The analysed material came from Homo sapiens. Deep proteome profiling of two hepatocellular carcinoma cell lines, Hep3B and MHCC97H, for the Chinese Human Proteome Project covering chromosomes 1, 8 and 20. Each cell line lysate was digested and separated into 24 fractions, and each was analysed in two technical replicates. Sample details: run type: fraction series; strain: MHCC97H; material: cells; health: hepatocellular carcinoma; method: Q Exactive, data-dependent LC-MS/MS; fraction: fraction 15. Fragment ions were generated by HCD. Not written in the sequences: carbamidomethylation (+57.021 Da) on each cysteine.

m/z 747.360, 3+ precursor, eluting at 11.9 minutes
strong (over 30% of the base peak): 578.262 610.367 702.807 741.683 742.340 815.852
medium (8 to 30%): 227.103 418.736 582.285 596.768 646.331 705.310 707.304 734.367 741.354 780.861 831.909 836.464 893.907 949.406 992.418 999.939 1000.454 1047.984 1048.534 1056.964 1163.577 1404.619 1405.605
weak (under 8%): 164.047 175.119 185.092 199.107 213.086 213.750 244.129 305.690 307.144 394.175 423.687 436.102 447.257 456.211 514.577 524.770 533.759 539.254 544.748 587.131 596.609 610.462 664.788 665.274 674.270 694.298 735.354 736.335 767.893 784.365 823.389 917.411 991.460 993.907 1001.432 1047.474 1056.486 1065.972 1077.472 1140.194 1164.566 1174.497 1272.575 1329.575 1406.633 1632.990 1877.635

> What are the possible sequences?
RLKPDPEPDDKNQEPSSCK (confidence 99%)

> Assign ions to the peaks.
y2+ 307.144
y3+ 394.175
y5+ 578.262
y6+ 707.304
y8+ 949.406
y9++ 539.254
y10++ 596.768
y12+ 1404.619
y12++ 702.807
y14++ 815.852
b5+ 610.367
b5++ 305.690
b7+ 836.464
b7++ 418.736
b9+ 1048.534
b9++ 524.770
b10+ 1163.577
b10++ 582.285
b11++ 646.331
b14++ 831.909
b18++ 1047.474
y12-NH3++ 694.298
b14-NH3++ 823.389
p-H2O+++ 741.354
p-NH3+++ 741.683
PS internal 185.092
PE-CO internal 199.107
PD internal 213.086
PE internal 227.103
DK internal 244.129
PDDK internal 456.211

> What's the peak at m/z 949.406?
The ion observed at m/z 949.406 is y8+. It represents the last 8 residues (NQEPSSCK), charge 1+.